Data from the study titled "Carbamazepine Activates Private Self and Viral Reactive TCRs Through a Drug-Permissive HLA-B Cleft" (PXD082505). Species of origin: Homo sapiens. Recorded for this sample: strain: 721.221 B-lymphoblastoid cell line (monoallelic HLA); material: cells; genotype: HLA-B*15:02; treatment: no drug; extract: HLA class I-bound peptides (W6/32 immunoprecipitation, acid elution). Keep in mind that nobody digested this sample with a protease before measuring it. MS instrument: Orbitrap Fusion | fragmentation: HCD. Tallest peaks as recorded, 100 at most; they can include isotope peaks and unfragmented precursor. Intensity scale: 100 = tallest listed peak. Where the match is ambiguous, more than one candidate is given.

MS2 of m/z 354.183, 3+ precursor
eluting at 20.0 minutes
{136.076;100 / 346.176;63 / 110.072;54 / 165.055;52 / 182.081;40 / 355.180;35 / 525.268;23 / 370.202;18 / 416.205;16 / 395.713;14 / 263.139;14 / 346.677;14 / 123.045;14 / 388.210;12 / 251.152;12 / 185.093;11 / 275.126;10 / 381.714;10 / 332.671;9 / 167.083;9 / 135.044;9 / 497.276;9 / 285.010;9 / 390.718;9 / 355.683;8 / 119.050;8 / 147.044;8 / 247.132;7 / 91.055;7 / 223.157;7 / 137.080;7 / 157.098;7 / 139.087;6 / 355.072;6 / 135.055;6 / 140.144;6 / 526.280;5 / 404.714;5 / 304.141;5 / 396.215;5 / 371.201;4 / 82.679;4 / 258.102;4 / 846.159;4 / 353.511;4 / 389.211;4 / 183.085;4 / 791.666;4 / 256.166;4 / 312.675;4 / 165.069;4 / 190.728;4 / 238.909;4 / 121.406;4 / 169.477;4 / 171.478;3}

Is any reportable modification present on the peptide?
No modification to report.

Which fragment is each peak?
imm H: 110.072
imm Y: 136.076
imm Y isotope: 137.080
internal PS-CO: 157.098
internal PS-H2O: 167.083
y1: 182.081
y1 isotope: 183.085
internal PS: 185.093
a2: 223.157
internal HH-CO: 247.132
b2: 251.152
b4++: 263.139
internal HH: 275.126
b6-H2O++: 346.176
b6-H2O++ isotope: 346.677
b3-H2O: 370.202
b3-H2O isotope: 371.201
b3: 388.210
b3 isotope: 389.211
b7-H2O++: 395.713
b7-H2O++ isotope: 396.215
b7++: 404.714
a4: 497.276
b4: 525.268

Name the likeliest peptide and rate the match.
HLHHPSVAY
Est. probability: 98%

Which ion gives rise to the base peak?
Assignment for m/z 136.076: imm Y, i.e. the immonium ion of tyrosine.

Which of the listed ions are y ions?
y1.

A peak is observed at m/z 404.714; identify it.
That's b7++ at m/z 404.714, in other words the first 7 residues (HLHHPSV), charge 2+.

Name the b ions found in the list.
b2, b3, b4 and b7.